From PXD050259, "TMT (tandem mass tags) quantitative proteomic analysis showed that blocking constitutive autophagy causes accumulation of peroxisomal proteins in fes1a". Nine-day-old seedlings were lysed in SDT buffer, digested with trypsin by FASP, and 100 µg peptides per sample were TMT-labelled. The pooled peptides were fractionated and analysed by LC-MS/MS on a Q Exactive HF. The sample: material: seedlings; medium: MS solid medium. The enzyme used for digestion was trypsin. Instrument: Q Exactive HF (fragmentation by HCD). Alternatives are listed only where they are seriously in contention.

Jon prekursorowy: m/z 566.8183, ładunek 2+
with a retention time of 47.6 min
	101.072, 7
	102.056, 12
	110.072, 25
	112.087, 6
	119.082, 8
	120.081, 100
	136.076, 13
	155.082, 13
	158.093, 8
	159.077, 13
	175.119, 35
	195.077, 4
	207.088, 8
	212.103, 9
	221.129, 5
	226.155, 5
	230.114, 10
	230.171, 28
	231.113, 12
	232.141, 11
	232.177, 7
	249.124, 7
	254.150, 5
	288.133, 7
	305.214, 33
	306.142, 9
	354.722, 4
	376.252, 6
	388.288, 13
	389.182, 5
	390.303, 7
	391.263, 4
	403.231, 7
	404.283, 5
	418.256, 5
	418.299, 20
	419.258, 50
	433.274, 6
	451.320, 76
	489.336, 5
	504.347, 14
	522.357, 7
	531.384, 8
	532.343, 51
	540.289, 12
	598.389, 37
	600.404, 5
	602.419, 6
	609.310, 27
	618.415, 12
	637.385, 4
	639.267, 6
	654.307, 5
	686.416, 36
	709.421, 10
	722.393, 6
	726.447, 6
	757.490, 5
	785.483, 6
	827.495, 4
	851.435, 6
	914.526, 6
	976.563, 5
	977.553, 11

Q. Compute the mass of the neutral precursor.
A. Taking the proton mass 1.00728 off the m/z and then multiplying by 2 gives 1131.622 Da.

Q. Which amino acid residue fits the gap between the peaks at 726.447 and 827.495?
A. The distance between the peaks is 101.048, which fits the residue mass of threonine (T), 101.048.

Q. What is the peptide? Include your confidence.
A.
1. TGFTQFK[TMTpro] | secure, 98%

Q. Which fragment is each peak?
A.
* 101.072 = imm. Q
* 120.081 = imm. F
* 159.077 = b2
* 288.133 = b3-H2O
* 305.214 = cleaved tag
* 306.142 = b3
* 389.182 = b4-H2O
* 451.320 = y1
* 598.389 = y2
* 709.421 = y3-NH3
* 726.447 = y3
* 827.495 = y4